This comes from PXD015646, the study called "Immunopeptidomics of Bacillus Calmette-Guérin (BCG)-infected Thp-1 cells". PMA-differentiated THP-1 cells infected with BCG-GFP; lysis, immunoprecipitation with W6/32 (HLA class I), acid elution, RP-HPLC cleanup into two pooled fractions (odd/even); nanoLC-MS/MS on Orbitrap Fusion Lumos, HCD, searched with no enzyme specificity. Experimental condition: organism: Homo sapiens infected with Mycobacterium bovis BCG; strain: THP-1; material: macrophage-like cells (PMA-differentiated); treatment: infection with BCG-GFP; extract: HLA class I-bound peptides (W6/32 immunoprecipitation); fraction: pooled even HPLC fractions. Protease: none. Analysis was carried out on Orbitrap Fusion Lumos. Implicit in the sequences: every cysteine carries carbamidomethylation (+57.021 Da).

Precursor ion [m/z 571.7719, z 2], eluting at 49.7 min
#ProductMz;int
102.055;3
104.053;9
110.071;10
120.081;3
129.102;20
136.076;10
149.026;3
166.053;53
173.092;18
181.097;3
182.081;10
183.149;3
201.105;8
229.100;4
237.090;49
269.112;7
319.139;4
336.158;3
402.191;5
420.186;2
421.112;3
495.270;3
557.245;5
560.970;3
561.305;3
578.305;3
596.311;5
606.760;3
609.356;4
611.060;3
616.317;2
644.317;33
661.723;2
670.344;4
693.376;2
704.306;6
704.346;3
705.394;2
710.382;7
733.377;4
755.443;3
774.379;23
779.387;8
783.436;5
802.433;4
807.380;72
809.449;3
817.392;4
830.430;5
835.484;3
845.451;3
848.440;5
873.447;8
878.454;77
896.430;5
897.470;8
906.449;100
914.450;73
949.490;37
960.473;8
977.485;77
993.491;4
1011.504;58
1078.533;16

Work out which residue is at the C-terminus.
M, methionine.

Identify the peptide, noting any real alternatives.
1) NMRIEYVAM[Oxidation] (near certain, 98%)

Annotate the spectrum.
906.449: b7+ | 977.485: b8+ | 878.454: a7+ | 807.380: b6+ | 166.053: y1+ | 237.090: y2+ | 949.490: a8+ | 644.317: b5+ | 173.092: y2-CH4SO+ | 136.076: imm Y | 104.053: imm M | 779.387: a6+ | 402.191: b3+ | 336.158: y3+ | 102.055: imm E

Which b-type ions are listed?
b3, b5, b6, b7 and b8.

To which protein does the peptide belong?
KICSTOR complex protein SZT2 (SZT2, Q5T011, Homo sapiens), residues 436 to 444.

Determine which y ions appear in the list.
y1, y2 and y3.